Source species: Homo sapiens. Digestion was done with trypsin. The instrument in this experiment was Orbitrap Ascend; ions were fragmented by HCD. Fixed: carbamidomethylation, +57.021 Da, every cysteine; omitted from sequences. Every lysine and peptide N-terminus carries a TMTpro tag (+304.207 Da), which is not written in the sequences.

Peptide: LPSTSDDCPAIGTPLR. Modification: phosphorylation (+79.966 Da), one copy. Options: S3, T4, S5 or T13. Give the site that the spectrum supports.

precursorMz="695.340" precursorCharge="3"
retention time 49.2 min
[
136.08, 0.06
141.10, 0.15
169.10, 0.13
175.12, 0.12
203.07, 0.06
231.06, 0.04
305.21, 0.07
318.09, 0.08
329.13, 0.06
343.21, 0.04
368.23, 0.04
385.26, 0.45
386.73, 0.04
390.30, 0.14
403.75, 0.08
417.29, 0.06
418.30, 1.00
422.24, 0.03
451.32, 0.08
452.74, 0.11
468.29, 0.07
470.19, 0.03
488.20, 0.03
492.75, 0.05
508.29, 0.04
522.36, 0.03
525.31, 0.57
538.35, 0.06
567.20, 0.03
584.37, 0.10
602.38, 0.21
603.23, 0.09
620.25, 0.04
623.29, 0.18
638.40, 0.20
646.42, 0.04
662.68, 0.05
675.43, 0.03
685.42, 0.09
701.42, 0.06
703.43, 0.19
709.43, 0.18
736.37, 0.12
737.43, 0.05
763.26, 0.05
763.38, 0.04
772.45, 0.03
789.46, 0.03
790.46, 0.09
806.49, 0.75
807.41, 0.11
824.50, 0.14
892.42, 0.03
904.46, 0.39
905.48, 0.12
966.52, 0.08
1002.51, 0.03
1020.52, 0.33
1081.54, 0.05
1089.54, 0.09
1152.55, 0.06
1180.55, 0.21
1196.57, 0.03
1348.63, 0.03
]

Site = T13; peptide = LPSTSDDCPAIGT(+79.97)PLR. Judged by y8 at 904.46, b7 at 1020.52 and b8 at 1180.55, the fit is to T13 and not to S5. The signal assigned to y8 at 904.46, b7 at 1020.52 and b8 at 1180.55 is compatible with T13 and not with T4. y8 at 904.46, b7 at 1020.52 and b8 at 1180.55 will fit T13 but will not fit S3.

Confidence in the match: secure, 99%
Fragment ions:
mz,ion
141.10,internal-PA-CO
169.10,internal-PA
175.12,y1
203.07,internal-SD
231.06,internal-DD
305.21,cleaved tag
318.09,internal-SDD
329.13,internal-CPA
368.23,y3-NH3
385.26,y3
390.30,a1
403.75,y8-H3PO4^2
418.30,b1
452.74,y8^2
468.29,y4-H3PO4
488.20,internal-PSTSD
525.31,y5-H3PO4
584.37,b3-H2O
602.38,b3
603.23,internal-PSTSDD
623.29,y5
638.40,y6-H3PO4
662.68,precursor-H3PO4^3
675.43,a4
685.42,b4-H2O
703.43,b4
709.43,y7-H3PO4
736.37,y6
772.45,b5-H2O
790.46,b5
806.49,y8-H3PO4
807.41,y7
904.46,y8
905.48,b6
966.52,y9-H3PO4
1002.51,b7-H2O
1020.52,b7
1081.54,y10-H3PO4
1152.55,a8
1180.55,b8
1196.57,y11-H3PO4
1348.63,b10